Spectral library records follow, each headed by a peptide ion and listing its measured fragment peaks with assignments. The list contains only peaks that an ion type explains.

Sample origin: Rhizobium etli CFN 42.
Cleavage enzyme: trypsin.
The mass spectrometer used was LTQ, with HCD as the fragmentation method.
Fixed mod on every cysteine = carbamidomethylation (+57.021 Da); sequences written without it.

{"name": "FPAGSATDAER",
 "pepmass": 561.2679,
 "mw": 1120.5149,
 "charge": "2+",
 "mz_array": [120.081,175.120,217.135,245.130,375.200,478.728,487.733,591.277,662.316,749.346,806.367,877.403,974.458],
 "intensity_array": [17,43,25,23,35,9,98,15,10,13,65,100,13],
 "assignment": ["immonium F","y1","a2","b2","y3","y10-H2O++","y10++","y5","y6","y7","y8","y9","y10"]}
Estimated probability: 99%

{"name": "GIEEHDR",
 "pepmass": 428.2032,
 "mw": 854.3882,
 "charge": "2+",
 "mz_array": [110.072,112.088,143.119,158.093,171.114,175.120,215.140,243.135,253.094,269.623,278.629,290.147,300.157,334.145,343.151,378.143,396.154,399.693,410.180,511.180,538.237,556.250,667.283,685.293],
 "intensity_array": [9,3,100,2,15,31,3,2,3,5,2,10,3,28,6,3,2,5,3,2,5,33,17,87],
 "assignment": ["immonium H","immonium R-NH3","a2","y1-NH3","b2","y1","int IE-CO","int IE","int HD","y4-H2O++","y4++","y2","b3","y5-H2O++","y5++","int EEH-H2O","int EEH","y6++","y3-NH3","int EEHD","y4-H2O","y4","y5-H2O","y5"]}
Estimated probability: 95%

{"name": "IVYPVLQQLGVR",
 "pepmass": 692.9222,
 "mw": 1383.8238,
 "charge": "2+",
 "mz_array": [136.076,169.134,175.120,185.166,197.129,213.161,233.130,242.151,261.125,310.214,331.209,360.193,376.225,407.252,438.274,444.295,445.285,473.278,496.801,505.313,578.333,586.845,683.388,700.412,813.497,912.566,992.601,1009.619,1172.685,1271.753],
 "intensity_array": [25,11,6,35,10,42,4,1,6,5,7,5,3,1,2,5,1,3,2,39,1,29,1,18,35,20,2,100,32,2],
 "assignment": ["immonium Y","int PV-CO","y1","a2","int PV","b2","int YP-CO","int LQ","int YP","int PVL","y3","int VYP","b3","y7++","int PVLQ","y4","a4","b4","y9-NH3++","y9++","y10-NH3++","y10++","y6-NH3","y6","b7","y8","y9-NH3","y9","y10","y11"]}
Estimated probability: 99%